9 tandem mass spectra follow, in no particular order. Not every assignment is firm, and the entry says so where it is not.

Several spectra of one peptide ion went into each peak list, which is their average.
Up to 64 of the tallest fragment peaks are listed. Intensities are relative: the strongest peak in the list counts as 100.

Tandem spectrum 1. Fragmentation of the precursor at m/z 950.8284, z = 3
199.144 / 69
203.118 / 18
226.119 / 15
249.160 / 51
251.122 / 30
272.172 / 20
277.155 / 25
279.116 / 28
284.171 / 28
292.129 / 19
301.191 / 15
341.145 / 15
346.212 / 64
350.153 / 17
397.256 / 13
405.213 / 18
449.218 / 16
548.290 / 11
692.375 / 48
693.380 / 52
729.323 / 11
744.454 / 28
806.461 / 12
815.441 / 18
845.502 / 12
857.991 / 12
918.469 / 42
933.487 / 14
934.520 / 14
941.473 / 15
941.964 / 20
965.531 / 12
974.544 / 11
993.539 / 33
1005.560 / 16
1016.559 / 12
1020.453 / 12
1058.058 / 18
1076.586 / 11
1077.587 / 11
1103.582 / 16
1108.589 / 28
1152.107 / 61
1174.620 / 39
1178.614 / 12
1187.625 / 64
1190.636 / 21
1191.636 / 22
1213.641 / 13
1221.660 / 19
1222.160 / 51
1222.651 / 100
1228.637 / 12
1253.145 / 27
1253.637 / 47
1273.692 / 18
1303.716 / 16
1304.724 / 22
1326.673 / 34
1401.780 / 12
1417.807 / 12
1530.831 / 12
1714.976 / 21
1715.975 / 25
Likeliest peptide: VVFMASTEGGVEIEKVAEETPHLIHK 99%
Mods: none
Protein: Succinate--CoA ligase [ADP-forming] subunit beta (sucC, P0A836)
Species: Escherichia coli
Assignments: 199.144: b2+; 251.122: int(FM-CO); 279.116: int(FM); 284.171: y2+; 346.212: b3+; 350.153: int(FMA); 397.256: y3+; 449.218: int(VFMA); 548.290: b5+; 744.454: y6+; 845.502: y7+; 974.544: y8+; 993.539: y18++; 1058.058: y19++; 1103.582: y9+; 1108.589: y20++; 1152.107: y21++; 1174.620: y10+; 1178.614: y22-H2O++; 1187.625: y22++; 1253.145: y23++; 1253.637: y23++ iso1; 1273.692: y11+; 1326.673: y24++; 1401.780: y12+; 1530.831: y13+

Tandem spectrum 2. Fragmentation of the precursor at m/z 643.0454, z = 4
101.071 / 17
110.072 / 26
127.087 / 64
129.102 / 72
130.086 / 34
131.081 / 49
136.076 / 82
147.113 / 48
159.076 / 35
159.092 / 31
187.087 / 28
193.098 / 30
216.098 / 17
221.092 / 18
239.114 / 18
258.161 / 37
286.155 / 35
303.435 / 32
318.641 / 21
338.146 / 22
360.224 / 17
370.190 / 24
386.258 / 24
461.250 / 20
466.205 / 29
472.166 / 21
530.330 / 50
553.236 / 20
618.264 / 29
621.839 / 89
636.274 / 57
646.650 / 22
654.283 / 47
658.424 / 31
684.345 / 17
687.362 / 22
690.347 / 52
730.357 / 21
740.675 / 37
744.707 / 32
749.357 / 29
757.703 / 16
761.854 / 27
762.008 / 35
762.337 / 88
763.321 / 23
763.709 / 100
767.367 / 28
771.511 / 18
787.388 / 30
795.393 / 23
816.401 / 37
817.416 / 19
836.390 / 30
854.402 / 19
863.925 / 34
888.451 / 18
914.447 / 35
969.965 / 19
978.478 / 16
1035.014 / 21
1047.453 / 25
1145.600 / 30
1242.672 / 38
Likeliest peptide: VWFDNRNDPDM(ox)M(ox)KAGIADWQK 90%
Mods: oxidation on M11 and oxidation on M12
Protein: Penicillin-binding protein activator LpoA (lpoA, P45464)
Species: Escherichia coli
Assignments: 101.071: immonium Q; 129.102: y1-H2O+; 130.086: y1-NH3+; 147.113: y1+; 159.092: immonium W; 258.161: a2+; 286.155: b2+; 461.250: y3+; 761.854: y13++; 762.008: y19+++; 762.337: y19+++ iso1; 817.416: y7+; 888.451: y8+; 1047.453: b8+

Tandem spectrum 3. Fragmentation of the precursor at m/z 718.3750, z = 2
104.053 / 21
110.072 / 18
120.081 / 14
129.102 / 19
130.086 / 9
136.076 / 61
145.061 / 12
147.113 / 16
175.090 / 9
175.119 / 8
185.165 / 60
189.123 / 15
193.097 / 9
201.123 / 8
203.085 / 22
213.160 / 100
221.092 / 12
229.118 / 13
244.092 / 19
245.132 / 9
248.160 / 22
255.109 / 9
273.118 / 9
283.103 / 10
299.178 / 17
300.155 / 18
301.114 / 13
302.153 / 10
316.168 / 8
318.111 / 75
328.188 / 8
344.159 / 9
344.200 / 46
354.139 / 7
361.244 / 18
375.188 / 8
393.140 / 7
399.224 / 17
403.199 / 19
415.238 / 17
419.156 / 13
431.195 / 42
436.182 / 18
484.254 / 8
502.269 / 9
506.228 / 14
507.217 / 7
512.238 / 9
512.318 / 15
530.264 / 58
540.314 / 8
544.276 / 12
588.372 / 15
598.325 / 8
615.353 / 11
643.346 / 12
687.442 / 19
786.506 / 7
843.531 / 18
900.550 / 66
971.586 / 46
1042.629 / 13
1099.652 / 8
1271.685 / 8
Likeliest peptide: YGN(deam)GAAGGVVN(deam)IITK 90%
Mods: deamidation on N3 and deamidation on N11
Protein: Ferrienterobactin receptor (fepA, P05825)
Species: Escherichia coli
Assignments: 129.102: y1-H2O+; 130.086: y1-NH3+; 136.076: immonium Y; 147.113: y1+; 193.097: a2+; 221.092: b2+; 244.092: int(N(deam)GA); 248.160: y2+; 301.114: int(GN(deam)GA); 318.111: b3-H2O+; 328.188: int(VN(deam)I); 361.244: y3+; 393.140: b4+

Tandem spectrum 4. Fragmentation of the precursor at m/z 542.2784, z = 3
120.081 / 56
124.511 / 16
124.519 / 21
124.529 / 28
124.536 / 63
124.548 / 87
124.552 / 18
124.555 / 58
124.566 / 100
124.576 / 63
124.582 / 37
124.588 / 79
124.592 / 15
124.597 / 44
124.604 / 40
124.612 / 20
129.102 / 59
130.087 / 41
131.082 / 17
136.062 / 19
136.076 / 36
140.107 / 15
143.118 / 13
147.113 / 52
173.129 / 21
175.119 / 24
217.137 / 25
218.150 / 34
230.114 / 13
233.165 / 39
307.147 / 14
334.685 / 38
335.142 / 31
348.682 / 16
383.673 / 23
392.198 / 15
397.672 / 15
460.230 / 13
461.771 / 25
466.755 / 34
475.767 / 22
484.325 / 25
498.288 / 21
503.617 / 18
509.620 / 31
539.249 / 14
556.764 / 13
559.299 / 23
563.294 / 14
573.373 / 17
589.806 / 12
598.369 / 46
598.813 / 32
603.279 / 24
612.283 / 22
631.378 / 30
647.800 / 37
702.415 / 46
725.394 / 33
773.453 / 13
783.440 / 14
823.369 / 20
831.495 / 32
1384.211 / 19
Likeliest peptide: YGRT(ph)VHSLTQALAK 99%
Mods: phosphorylation on T4
Protein: Aspartate carbamoyltransferase catalytic subunit (pyrB, P0A786)
Species: Escherichia coli
Assignments: 129.102: y1-H2O+; 130.087: y1-NH3+; 136.076: immonium Y; 147.113: y1+; 218.150: y2+; 348.682: b6-H3PO4++; 392.198: b7-H3PO4++; 397.672: b6++; 460.230: b4-H3PO4+; 509.620: prec-H3PO4+++; 539.249: b9-H2O++; 559.299: b5-H3PO4+; 563.294: b10-H3PO4++; 598.813: b11-H3PO4++; 603.279: b10-H2O++; 612.283: b10++; 631.378: y6+; 647.800: b11++; 831.495: y8+

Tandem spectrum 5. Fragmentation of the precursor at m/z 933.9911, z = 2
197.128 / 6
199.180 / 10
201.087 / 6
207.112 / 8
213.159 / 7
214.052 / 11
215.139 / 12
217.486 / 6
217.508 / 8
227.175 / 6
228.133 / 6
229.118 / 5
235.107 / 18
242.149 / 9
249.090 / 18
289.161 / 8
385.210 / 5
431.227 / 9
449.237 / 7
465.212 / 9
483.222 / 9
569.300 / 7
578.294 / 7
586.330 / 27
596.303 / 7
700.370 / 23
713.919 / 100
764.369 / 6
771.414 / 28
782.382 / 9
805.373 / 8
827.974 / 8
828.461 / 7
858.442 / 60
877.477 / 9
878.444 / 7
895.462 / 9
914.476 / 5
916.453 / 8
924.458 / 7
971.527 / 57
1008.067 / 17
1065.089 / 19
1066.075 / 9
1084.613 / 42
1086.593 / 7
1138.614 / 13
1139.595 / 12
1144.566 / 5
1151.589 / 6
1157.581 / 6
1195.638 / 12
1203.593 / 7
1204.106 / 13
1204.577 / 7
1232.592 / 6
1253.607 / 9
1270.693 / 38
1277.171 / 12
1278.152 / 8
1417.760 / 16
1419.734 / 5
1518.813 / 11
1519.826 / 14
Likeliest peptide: YAITFWLLSAN(deam)PSINR 99%
Mods: deamidation on N11
Protein: Glycerol-3-phosphate acyltransferase (plsB, P0A7A7)
Species: Escherichia coli
Assignments: 207.112: a2+; 235.107: b2+; 289.161: y2+; 431.227: b4-H2O+; 449.237: b4+; 569.300: y5-NH3+; 578.294: b5-H2O+; 586.330: y5+; 596.303: b5+; 764.369: b6-H2O+; 782.382: b6+; 895.462: b7+

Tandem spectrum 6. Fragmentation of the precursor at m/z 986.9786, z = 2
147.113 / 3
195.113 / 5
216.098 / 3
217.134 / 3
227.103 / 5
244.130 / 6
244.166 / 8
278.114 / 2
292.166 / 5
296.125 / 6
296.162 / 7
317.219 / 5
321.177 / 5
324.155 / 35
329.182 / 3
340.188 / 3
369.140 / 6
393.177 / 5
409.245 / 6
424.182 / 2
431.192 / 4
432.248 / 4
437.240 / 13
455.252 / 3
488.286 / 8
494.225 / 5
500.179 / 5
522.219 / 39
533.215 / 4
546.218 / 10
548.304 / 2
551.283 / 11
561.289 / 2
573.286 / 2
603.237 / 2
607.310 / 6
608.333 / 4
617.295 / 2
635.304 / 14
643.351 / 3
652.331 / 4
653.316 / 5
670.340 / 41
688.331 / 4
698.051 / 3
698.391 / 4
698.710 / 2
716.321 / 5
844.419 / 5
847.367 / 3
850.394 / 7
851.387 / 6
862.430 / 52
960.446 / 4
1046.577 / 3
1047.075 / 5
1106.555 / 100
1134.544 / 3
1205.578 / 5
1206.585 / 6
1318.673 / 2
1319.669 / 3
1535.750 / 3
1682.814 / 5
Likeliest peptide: YKFDTIADN(deam)ENLNISSK 55%; alternatively YKFDTIADNEN(deam)LNISSK 30%
The peaks do not settle the modification site.
Protein: Membrane protein insertase YidC (yidC, P25714)
Species: Escherichia coli
Assignments, taking the likeliest candidate: 147.113: y1+; 292.166: b2+; 321.177: y3+; 548.304: y5+

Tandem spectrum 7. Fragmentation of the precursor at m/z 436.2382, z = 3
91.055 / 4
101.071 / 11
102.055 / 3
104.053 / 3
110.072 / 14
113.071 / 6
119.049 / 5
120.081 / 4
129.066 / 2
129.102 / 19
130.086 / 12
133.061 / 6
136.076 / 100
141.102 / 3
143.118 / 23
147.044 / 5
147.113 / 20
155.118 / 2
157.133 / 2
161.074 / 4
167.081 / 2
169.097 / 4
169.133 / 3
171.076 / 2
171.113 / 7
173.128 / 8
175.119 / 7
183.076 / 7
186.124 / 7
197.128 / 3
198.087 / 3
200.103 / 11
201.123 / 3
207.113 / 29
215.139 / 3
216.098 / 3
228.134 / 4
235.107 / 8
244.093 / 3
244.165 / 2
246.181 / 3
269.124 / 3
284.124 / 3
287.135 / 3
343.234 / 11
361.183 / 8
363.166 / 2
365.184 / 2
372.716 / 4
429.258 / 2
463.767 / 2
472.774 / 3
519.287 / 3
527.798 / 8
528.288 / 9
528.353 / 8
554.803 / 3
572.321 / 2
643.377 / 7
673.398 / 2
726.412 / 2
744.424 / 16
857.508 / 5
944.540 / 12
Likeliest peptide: YAQSLTDKPVKG 99%
Mods: none
Protein: 5-methyltetrahydropteroyltriglutamate--homocysteine methyltransferase (metE, P25665)
Species: Escherichia coli
Assignments: 101.071: immonium Q; 136.076: immonium Y; 169.133: int(PV-CO); 173.128: int(SL-CO); 186.124: y2-H2O+; 197.128: int(PV); 198.087: int(QS-H2O); 200.103: int(AQ); 201.123: int(SL); 207.113: a2+; 215.139: int(LT); 216.098: int(QS); 235.107: b2+; 269.124: int(AQS-H2O); 287.135: int(AQS); 363.166: b3+; 372.716: y7++; 429.258: y8++; 463.767: y9-H2O++; 472.774: y9++; 527.798: y10-H2O++; 528.288: y10-NH3++; 528.353: y5+; 572.321: y11++; 643.377: y6+; 726.412: y7-H2O+; 744.424: y7+; 857.508: y8+; 944.540: y9+

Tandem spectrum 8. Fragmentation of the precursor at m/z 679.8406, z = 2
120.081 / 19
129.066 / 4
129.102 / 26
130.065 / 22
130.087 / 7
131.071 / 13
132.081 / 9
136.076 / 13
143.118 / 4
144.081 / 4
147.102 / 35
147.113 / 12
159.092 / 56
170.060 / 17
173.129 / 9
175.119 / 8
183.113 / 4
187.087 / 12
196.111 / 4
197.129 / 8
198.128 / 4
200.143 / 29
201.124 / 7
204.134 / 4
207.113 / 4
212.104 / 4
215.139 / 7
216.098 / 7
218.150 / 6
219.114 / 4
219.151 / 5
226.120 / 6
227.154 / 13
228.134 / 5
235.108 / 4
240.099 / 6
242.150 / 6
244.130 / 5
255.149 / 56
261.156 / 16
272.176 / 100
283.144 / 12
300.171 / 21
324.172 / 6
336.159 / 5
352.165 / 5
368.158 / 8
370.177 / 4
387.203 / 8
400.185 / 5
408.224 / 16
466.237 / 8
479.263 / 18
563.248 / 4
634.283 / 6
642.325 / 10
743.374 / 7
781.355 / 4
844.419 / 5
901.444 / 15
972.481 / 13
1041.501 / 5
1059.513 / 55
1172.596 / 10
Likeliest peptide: WLSAGTTYAFNK 99%
Mods: none
Protein: Long-chain fatty acid transport protein (fadL, P10384)
Species: Escherichia coli
Assignments: 120.081: immonium F; 129.066: int(AG); 129.102: y1-H2O+; 130.087: y1-NH3+; 136.076: immonium Y; 147.113: y1+; 159.092: immonium W; 173.129: int(LS-CO); 183.113: int(LS-H2O); 201.124: int(LS); 207.113: int(YA-CO); 216.098: int(SAG); 219.114: int(AF); 235.108: int(YA); 244.130: y2-NH3+; 261.156: y2+; 272.176: a2+; 300.171: b2+; 336.159: int(TYA); 387.203: b3+; 408.224: y3+; 479.263: y4+; 642.325: y5+; 743.374: y6+; 844.419: y7+; 901.444: y8+; 972.481: y9+; 1041.501: y10-H2O+; 1059.513: y10+; 1172.596: y11+

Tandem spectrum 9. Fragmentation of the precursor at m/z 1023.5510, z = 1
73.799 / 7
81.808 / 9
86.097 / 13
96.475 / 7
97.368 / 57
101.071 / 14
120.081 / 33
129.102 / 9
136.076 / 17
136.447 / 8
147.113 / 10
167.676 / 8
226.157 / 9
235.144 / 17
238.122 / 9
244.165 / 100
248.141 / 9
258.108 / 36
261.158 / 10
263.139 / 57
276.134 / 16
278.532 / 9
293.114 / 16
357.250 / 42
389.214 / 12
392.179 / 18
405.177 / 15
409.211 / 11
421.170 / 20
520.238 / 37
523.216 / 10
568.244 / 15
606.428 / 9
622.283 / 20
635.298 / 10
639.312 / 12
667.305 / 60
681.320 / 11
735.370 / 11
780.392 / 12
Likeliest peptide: VYEQFLPK 99%
Mods: none
Protein: Dihydrofolate reductase (folA, P0ABQ4)
Species: Escherichia coli
Assignments: 86.097: immonium L/I; 101.071: immonium Q; 120.081: immonium F; 129.102: y1-H2O+; 136.076: immonium Y; 147.113: y1+; 226.157: y2-H2O+; 235.144: a2+; 244.165: y2+; 248.141: int(QF-CO); 258.108: int(EQ); 261.158: int(FL); 263.139: b2+; 276.134: int(QF); 293.114: int(YE); 357.250: y3+; 389.214: int(QFL); 392.179: b3+; 405.177: int(EQF); 421.170: int(YEQ); 520.238: b4+; 568.244: int(YEQF); 639.312: a5+; 667.305: b5+; 780.392: b6+

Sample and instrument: Organism: Escherichia coli. Fragmentation: HCD.